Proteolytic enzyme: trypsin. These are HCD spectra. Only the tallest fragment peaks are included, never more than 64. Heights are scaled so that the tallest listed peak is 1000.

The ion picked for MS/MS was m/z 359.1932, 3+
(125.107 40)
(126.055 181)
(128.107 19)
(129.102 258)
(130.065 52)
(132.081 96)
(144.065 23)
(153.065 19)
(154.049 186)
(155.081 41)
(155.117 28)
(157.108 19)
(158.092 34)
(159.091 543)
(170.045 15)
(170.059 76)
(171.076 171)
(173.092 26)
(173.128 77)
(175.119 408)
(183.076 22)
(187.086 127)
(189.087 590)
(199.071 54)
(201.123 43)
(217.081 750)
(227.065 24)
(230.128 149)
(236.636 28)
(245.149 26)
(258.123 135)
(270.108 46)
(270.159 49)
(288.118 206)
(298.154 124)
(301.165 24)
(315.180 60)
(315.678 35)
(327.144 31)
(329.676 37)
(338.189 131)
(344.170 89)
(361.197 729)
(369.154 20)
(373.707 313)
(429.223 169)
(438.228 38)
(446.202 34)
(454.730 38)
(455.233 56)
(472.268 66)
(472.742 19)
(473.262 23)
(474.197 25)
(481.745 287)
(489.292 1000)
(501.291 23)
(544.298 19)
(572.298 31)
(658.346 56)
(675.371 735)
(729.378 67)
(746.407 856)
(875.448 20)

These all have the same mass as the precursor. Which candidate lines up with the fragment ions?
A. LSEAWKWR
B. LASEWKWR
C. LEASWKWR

It's A: LSEAWKWR.

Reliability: 0.99
Fragment matches: y1-H2O 157.11, y1-NH3 158.09, immonium W 159.09, a2 173.13, y1 175.12, internal-SE-CO 189.09, internal-SE-H2O 199.07, b2 201.12, internal-SE 217.08, internal-AW-CO 230.13, y3-NH3(2+) 236.64, y3(2+) 245.15, internal-AW 258.12, internal-SEA-H2O 270.11, internal-SEA 288.12, internal-WK 315.18, y4-NH3(2+) 329.68, y4(2+) 338.19, y2-NH3 344.17, y2 361.20, y5(2+) 373.71, y6-H2O(2+) 429.22, y6(2+) 438.23, y3-NH3 472.27, y7-H2O(2+) 472.74, internal-SEAW 474.20, y7(2+) 481.75, y3 489.29, internal-AWKW 572.30, y4-NH3 658.35, y4 675.37, y5-NH3 729.38, y5 746.41, y6 875.45